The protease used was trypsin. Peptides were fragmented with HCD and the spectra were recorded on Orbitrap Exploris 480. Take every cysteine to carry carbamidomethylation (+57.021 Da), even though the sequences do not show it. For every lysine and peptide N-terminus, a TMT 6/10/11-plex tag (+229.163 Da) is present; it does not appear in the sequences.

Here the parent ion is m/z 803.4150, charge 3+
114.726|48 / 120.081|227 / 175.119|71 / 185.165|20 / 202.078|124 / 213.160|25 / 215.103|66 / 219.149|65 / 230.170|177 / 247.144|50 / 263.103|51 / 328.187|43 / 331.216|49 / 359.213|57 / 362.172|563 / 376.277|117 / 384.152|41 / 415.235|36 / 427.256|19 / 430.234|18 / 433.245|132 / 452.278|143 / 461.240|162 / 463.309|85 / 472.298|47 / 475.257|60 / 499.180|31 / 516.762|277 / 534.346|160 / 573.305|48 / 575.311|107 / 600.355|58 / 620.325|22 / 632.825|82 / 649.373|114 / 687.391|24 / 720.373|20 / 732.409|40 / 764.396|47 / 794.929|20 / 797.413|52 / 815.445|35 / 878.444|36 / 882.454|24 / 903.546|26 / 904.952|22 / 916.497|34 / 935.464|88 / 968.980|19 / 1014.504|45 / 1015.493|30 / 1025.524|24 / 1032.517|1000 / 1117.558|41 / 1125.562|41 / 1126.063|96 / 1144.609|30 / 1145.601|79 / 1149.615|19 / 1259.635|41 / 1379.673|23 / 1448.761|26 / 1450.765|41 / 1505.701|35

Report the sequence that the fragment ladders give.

For the precursor at m/z 803.4150 in charge state 3+, the neutral mass is 2407.223 Da.

The y series goes from the C-terminus, and its starting value is water plus a proton (19.018):
y1 175.119: +156.101 = R
y(n) 903.546: +728.427 = a stretch of undetermined residues
y(n) 1149.615: +246.069 = a gap that could be D + M
y(n) 1379.673: +230.058 = a mass that would fit D + D
Final y -> MH+: 1028.56 = a stretch of undetermined residues

Series: b; read from: N-terminus; start: a proton (1.007):
b1 359.213: +358.206 = E with the terminal +229.16
b2 472.298: +113.085 = L/I
b3 600.355: +128.057 = Q
b4 687.391: +87.036 = S
b5 815.445: +128.054 = Q
b6 916.497: +101.052 = T
b8 1144.609: +228.112 = a gap that could be D + L/I, or E + V, or M + P
b9 1259.635: +115.026 = D
b11 1505.701: +246.066 = a gap that could be D + M

Given the precursor mass, the b ion at 916.497 and the y ion at 1379.673 break bonds that are 113.07 apart: L/I
Given the precursor mass, the b ion at 1144.609 and the y ion at 1379.673 break bonds that are 115.04 apart: D

The steps fix ELQSQTLDD<gap 246.066><gap 728.427>R, where a mass stands for residues that they leave open. L stands for leucine or isoleucine, which have the same mass.

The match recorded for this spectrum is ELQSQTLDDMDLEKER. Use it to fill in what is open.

246.066: MD, 246.067 by calculation
728.427: LEK(+229.16)E, 728.427 by calculation
Whole peptide: calculated 2407.231 Da, measured 2407.223.

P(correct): 0.99
Matched peaks:
ion	m/z
y1+	175.119
y3++	331.216
y5+	903.546
y5++	452.278
y7+	1149.615
y7++	575.311
y8++	632.825
y9+	1379.673
y13++	904.952
y14++	968.980
y15++	1025.524
b1+	359.213
b2+	472.298
b3+	600.355
b4+	687.391
b5+	815.445
b6+	916.497
b8+	1144.609
b9+	1259.635
b11+	1505.701
whole tag	230.170